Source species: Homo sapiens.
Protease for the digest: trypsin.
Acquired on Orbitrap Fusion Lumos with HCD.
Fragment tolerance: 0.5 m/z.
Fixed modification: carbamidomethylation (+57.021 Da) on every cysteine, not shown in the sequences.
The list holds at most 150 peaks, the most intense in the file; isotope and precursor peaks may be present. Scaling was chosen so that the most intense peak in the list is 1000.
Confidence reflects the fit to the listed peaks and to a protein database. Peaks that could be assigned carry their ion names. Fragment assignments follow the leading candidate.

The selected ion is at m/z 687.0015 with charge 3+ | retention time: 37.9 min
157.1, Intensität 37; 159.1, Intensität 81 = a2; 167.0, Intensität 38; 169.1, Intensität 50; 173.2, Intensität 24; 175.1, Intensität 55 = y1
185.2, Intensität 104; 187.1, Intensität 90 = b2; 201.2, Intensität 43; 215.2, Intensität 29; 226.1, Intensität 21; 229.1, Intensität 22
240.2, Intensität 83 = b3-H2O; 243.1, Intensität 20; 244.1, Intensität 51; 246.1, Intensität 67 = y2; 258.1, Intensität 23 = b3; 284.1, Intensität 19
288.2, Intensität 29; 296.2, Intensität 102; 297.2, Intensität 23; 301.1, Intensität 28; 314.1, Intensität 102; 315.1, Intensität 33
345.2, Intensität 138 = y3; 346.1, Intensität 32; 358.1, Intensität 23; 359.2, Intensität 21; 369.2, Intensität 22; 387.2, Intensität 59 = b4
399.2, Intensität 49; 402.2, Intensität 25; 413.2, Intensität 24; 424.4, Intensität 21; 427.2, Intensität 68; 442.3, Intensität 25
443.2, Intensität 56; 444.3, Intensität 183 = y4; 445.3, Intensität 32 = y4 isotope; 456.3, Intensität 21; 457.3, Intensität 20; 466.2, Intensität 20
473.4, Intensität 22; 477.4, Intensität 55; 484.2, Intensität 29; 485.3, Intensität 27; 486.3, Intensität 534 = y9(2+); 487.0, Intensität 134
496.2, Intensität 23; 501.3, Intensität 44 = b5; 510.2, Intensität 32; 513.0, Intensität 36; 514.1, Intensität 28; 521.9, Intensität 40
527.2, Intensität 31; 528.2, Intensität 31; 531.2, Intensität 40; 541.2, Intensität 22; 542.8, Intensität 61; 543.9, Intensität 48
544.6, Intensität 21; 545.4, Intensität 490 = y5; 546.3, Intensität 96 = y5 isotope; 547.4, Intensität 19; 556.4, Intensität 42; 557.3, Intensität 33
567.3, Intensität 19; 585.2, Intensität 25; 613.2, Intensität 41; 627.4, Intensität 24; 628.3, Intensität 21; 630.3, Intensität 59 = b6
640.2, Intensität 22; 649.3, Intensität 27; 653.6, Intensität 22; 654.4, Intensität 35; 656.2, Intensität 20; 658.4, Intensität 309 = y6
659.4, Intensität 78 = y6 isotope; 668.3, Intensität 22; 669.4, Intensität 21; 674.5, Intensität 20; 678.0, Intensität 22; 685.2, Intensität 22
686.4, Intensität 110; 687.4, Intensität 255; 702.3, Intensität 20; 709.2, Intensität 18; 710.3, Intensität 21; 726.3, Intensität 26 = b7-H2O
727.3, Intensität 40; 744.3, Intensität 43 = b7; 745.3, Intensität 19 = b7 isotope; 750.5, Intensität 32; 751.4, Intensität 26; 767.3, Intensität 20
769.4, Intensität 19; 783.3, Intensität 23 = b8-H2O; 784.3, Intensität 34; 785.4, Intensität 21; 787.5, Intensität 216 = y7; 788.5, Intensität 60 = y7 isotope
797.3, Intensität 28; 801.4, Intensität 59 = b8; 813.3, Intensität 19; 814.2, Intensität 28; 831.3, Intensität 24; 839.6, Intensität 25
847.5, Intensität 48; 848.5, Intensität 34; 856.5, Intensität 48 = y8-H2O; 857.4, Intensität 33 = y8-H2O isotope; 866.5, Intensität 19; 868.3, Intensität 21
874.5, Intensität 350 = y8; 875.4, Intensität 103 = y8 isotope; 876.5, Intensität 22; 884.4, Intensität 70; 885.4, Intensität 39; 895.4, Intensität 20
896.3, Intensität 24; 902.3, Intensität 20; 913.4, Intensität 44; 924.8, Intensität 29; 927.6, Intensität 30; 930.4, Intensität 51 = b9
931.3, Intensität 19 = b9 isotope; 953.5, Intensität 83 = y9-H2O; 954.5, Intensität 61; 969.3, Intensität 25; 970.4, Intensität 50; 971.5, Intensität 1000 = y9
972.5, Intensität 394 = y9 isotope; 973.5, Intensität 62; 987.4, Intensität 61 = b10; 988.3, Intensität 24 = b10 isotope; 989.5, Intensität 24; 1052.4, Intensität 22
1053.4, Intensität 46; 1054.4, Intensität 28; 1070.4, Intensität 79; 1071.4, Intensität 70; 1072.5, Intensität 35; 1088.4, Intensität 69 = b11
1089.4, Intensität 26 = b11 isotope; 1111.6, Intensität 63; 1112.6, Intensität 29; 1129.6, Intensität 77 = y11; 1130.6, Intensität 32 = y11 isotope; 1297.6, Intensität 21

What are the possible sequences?
1. VSAENENGEGTPSEITVVAR: 99%